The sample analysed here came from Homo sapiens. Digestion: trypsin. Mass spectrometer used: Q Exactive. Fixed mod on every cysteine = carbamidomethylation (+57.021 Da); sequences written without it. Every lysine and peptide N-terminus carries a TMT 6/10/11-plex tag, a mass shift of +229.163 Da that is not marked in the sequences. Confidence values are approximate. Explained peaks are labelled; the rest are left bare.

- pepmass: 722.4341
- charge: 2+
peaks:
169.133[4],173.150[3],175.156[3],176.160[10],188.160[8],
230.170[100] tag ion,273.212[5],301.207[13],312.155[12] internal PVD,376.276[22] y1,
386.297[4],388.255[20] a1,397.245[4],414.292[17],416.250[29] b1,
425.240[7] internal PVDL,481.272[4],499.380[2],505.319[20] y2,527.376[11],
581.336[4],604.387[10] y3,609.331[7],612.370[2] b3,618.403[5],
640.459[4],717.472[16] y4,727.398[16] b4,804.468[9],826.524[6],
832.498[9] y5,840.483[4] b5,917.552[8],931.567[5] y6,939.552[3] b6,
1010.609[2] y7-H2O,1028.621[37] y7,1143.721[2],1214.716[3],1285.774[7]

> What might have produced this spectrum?
WPVDLVEK
Confidence in the match: 99%
Other contenders: none in contention